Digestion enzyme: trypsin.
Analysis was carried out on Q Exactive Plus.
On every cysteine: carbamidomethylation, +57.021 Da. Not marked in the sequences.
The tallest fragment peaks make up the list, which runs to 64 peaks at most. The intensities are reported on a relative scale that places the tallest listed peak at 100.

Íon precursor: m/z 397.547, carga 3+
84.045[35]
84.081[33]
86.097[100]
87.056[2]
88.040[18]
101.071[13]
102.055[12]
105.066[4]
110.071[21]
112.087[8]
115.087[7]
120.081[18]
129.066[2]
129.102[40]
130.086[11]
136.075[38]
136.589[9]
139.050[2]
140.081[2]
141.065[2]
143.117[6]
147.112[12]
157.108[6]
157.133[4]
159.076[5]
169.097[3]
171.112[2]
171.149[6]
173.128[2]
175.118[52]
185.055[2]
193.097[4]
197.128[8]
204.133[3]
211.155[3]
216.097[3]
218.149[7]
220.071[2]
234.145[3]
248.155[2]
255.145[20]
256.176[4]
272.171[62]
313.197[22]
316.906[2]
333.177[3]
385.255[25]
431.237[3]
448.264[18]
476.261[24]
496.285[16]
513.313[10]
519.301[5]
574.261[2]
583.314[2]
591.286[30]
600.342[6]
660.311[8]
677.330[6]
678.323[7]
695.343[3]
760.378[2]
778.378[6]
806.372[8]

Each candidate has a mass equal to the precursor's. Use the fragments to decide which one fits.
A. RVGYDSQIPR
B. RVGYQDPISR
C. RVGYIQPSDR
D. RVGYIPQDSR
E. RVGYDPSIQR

Candidate A.

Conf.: 99%
Peaks accounted for:
- 84.045: imm. Q-NH3
- 86.097: imm. L/I
- 88.040: imm. D
- 101.071: imm. Q
- 112.087: imm. R-NH3
- 120.081: b2-NH3++
- 136.075: imm. Y
- 136.589: y2++
- 157.108: y1-H2O
- 175.118: y1
- 216.097: int SQ
- 255.145: y2-NH3
- 256.176: b2
- 272.171: y2
- 313.197: b3
- 385.255: y3
- 448.264: a4
- 476.261: b4
- 496.285: y4-NH3
- 513.313: y4
- 574.261: b5-NH3
- 583.314: y5-NH3
- 591.286: b5
- 600.342: y5
- 660.311: b6-H2O
- 678.323: b6
- 778.378: a7
- 806.372: b7